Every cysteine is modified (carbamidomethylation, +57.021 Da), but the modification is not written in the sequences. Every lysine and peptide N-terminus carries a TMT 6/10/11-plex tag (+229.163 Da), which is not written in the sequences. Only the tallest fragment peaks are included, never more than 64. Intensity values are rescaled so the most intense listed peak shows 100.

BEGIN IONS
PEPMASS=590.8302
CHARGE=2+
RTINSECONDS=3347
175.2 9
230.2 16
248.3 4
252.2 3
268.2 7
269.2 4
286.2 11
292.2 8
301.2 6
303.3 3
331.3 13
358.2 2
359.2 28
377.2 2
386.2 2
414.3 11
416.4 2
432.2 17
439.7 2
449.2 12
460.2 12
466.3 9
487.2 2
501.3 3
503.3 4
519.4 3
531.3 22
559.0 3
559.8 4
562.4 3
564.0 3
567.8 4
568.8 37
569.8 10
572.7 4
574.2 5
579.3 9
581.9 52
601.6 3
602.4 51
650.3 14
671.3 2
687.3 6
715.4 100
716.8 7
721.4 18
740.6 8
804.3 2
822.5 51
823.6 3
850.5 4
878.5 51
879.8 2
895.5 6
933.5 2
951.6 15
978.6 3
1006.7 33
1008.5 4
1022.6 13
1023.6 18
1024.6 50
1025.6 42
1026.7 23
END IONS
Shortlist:
1. ETAALYQR, probability 99%
Modified residues: only the fixed ones | Formula: C49[13C]4H86N13[15N]O16 | Monoisotopic mass: 1179.6451 Da | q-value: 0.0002 | Source protein: Scavenger mRNA decapping enzyme (PAPYR_3683, A0ABQ8UPB1) | Position in protein: 141-148 | Protein's organism: Paratrimastix pyriformis | Stretches of unproven order: none
Fragment ions:
* 175.2 = y1
* 286.2 = y2-17
* 303.3 = y2
* 331.3 = a1
* 359.2 = b1
* 432.2 = a2
* 449.2 = y3-17
* 460.2 = b2
* 466.3 = y3
* 503.3 = a3
* 531.3 = b3
* 579.3 = y4
* 581.9 = precursor-18^2+
* 602.4 = b4
* 650.3 = y5
* 715.4 = b5
* 721.4 = y6
* 822.5 = y7
* 823.6 = y7 M+1
* 850.5 = a6
* 878.5 = b6
* 978.6 = a7
* 1006.7 = b7

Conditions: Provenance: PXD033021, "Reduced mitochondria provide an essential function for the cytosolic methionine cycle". The specimen is from Paratrimastix pyriformis. Conditions of this sample: material: cells; tmt channels: differential centrifugation subcellular fractions (LOPIT). Digestion was done with trypsin. The measurements used Orbitrap Fusion as the mass spectrometer and CID for fragmentation. MS2 resolution: low (0.5 m/z tolerance).